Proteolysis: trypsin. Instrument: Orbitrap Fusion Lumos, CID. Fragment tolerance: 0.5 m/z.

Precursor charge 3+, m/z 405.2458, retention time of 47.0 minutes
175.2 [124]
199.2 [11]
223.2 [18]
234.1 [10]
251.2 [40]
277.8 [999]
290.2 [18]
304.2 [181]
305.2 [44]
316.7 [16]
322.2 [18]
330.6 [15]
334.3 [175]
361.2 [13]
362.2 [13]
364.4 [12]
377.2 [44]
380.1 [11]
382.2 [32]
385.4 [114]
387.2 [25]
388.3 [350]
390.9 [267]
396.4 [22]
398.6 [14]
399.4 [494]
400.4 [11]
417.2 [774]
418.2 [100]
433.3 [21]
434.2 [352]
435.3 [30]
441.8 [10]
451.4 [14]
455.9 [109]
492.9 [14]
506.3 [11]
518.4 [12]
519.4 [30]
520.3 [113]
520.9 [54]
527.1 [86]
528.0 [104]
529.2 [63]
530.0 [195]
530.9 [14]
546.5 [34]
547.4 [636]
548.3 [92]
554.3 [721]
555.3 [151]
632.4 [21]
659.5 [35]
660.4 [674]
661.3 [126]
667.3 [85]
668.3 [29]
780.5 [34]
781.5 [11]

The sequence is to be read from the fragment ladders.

Taking the precursor at m/z 405.2458 with its charge of 3+, we get a neutral mass of 1212.716 Da.

With water plus a proton (19.018) as the starting point, the y ladder from the C-terminus reads:
y1 175.2: +156.2 = R
y2 304.2: +129.0 = E
y3 417.2: +113.0 = L/I
y4 554.3: +137.1 = H
y5 667.3: +113.0 = L/I
y6 780.5: +113.2 = L/I
Mass difference, last y ion to MH+: 433.2 = E with the terminal +304.21

b fragments, read from the N-terminus, starting with one proton (1.007):
b1 434.2: +433.2 = E with the terminal +304.21
b2 547.4: +113.2 = L/I
b3 660.4: +113.0 = L/I

We match the spectrum to [+304.2071]-EILHLER, calculated mass 1212.715 Da. Telling L from I takes more than these masses.

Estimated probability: 98%
Fragment ions: y1 (175.2) | y4^2+ (277.8) | y2 (304.2) | y5^2+ (334.3) | y6^2+ (390.9) | y3 (417.2) | y3 13C (418.2) | b1 (434.2) | b1 13C (435.3) | b5^2+ (455.9) | a2 (519.4) | b6^2+ (520.3) | b2 (547.4) | b2 13C (548.3) | y4 (554.3) | y4 13C (555.3) | a3 (632.4) | b3 (660.4) | b3 13C (661.3) | y5 (667.3) | y5 13C (668.3) | y6 (780.5) | y6 13C (781.5)